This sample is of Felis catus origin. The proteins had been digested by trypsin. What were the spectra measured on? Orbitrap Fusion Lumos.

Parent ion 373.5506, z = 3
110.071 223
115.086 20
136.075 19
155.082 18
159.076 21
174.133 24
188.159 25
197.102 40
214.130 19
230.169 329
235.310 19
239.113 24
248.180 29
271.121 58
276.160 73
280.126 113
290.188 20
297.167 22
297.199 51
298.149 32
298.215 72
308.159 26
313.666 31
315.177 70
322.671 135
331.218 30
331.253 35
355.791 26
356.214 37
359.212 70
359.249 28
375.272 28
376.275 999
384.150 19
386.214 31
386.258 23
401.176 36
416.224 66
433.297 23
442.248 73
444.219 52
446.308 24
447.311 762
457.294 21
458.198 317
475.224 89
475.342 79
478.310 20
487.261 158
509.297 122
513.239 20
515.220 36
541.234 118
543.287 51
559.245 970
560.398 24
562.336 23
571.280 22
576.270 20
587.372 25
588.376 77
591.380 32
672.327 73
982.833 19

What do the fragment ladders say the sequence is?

The precursor has m/z 373.5506 and charge 3+, which gives a neutral mass of 1117.630 Da.

y series, read from the C-terminus, starting from water plus a proton (19.018):
y1 376.275: +357.257 = K(+229.16)
y2 447.311: +71.036 = A
y3 560.398: +113.087 = L/I
What remains between the final y ion and the whole peptide (MH+)? 558.24 = a gap, left open

Stepping through the b ions from the N-terminus, beginning from a proton (1.007):
b2 159.076: +158.069 = a gap (could be A + S, or G + T, in either order)
b3 315.177: +156.101 = R
b4 444.219: +129.042 = E
b5 559.245: +115.026 = D
b6 672.327: +113.082 = L/I
What is left from the last b ion to MH+ less water: 428.30 = a gap (could be A + K(+229.16), in either order)

From these steps alone: (158.069 Da)REDLAK[+229.1629]. Read L as L or I.

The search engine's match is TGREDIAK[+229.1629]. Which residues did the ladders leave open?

158.069 = TG (calculated 158.069)
The whole peptide comes to 1117.629 Da, against 1117.630 measured.

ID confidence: 0.99
Peak annotations: b2 159.076; int GR 214.130; tag ion 230.169; b5-H2O^2+ 271.121; b5^2+ 280.126; b3-H2O 297.167; b3-NH3 298.149; b3 315.177; y1-NH3 359.249; y1 376.275; int RED 401.176; a4 416.224; b4 444.219; y2 447.311; int GRED 458.198; y7^2+ 509.297; b5-H2O 541.234; b5 559.245; y3 560.398; b6 672.327